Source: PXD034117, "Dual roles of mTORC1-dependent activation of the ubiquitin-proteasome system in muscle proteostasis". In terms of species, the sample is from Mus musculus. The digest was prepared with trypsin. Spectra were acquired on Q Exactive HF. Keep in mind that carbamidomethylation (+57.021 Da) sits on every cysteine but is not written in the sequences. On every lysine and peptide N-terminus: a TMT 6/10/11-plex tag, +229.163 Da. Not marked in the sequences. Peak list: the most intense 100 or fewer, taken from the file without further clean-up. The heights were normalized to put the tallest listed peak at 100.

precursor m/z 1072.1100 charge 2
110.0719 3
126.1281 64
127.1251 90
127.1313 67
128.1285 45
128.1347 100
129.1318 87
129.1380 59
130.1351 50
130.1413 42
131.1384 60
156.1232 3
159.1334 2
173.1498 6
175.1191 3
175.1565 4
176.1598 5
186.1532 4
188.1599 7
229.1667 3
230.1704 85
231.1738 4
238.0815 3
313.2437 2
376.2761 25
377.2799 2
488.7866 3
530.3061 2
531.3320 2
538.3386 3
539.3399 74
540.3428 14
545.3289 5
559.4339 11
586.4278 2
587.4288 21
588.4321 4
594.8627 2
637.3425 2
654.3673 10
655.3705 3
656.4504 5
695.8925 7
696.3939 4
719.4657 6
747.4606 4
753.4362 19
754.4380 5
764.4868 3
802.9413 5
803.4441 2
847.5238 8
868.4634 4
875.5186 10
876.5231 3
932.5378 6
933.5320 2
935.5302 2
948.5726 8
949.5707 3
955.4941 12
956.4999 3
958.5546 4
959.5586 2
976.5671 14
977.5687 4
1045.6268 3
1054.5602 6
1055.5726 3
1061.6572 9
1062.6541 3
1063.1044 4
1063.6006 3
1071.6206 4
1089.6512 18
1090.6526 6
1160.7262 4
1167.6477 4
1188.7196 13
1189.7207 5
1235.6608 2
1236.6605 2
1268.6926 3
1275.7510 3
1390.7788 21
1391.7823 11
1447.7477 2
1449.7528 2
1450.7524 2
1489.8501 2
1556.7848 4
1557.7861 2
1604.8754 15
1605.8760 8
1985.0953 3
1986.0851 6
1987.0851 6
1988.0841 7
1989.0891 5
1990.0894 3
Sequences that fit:
  KCQTLVSDVDYK: 0.99
Theoretical neutral mass: 2142.1963 Da
Precursor mass error: +4.3 ppm
Intensity explained: 90%
Bond coverage: 11 of 11
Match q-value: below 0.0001
Protein: Nebulin (Neb, A0A571BF58)
Location: 3581-3592
Taxon: Mus musculus
Stretches of unproven order: none
Peak labels:
128.1347 → reporter ion
127.1251 → reporter ion
129.1318 → reporter ion
230.1704 → tag ion
539.3399 → y2
127.1313 → reporter ion
126.1281 → reporter ion
131.1384 → reporter ion
129.1380 → reporter ion
130.1351 → reporter ion
128.1285 → reporter ion
130.1413 → reporter ion
376.2761 → y1
587.4288 → b1
1390.7788 → b8
753.4362 → y4
1089.6512 → b5
1604.8754 → b10
976.5671 → b4
540.3428 → y2 13C
1188.7196 → b6
955.4941 → y6
1391.7823 → b8 13C
559.4339 → a1
875.5186 → b3
654.3673 → y3
1061.6572 → a5
948.5726 → a4
847.5238 → a3
1605.8760 → b10 13C
695.8925 → b8(2+)
719.4657 → a2
1090.6526 → b5 13C
1054.5602 → y7
1189.7207 → b6 13C
802.9413 → b10(2+)
754.4380 → y4 13C
977.5687 → b4 13C
747.4606 → b2
1160.7262 → a6
868.4634 → y5
1556.7848 → y11
231.1738 → tag ion 13C
958.5546 → b4-18
588.4321 → b1 13C
1063.1044 → p-18(2+)
696.3939 → b8(2+) 13C
1167.6477 → y8
956.4999 → y6 13C
1062.6541 → a5 13C
949.5707 → a4 13C
1268.6926 → y9
876.5231 → b3 13C
1055.5726 → y7 13C
1063.6006 → p-18(2+) 13C
655.3705 → y3 13C
1275.7510 → b7
803.4441 → b10(2+) 13C
1489.8501 → b9
377.2799 → y1 13C
594.8627 → b6(2+)
959.5586 → b4-18 13C
1557.7861 → y11 13C
637.3425 → y3-17